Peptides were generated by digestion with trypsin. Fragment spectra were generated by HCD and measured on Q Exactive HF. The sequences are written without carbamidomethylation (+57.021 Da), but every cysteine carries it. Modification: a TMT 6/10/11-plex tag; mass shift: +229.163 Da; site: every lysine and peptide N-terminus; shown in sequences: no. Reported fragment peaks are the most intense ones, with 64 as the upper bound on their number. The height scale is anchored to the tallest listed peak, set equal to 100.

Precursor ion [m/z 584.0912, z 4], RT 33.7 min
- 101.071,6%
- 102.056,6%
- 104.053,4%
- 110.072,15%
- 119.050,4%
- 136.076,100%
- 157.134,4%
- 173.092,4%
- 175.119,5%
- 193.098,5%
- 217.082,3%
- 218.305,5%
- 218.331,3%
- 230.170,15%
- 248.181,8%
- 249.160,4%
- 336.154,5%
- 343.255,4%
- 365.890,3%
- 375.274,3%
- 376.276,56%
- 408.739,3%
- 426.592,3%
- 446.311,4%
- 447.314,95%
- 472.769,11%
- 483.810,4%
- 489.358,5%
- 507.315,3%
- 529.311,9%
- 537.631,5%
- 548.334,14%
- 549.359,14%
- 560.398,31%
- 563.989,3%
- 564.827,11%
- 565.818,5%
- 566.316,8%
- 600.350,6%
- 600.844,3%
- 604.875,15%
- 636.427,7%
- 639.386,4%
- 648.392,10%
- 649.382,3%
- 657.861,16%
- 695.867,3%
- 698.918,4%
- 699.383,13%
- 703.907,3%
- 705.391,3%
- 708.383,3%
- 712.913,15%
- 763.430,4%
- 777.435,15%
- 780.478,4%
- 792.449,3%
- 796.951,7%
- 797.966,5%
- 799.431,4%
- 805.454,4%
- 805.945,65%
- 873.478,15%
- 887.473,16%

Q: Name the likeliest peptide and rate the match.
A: LHKEELSEEGYLAK - almost certain, 99%

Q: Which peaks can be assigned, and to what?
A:
mz,ion
102.056,Imm-E
110.072,Imm-H
136.076,Imm-Y
217.082,internal-SE
230.170,whole tag
343.255,b1
365.890,b5+++
376.276,y1
447.314,y2
483.810,b4++
537.631,b10+++
548.334,b5++
560.398,y3
604.875,b6++
639.386,b7-H2O++
648.392,b7++
703.907,b8-H2O++
712.913,b8++
777.435,b9++
780.478,y5
805.945,b10++
887.473,b11++

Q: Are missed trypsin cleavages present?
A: Cleavage did not occur after K3; the total is 1.

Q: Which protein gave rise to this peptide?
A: DNA (cytosine-5)-methyltransferase 1 (Dnmt1, Q9Z330), residues 68 to 81.

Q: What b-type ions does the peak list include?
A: b1, b4, b5, b6, b7, b8, b9, b10 and b11.

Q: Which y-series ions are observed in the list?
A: y1, y2, y3 and y5.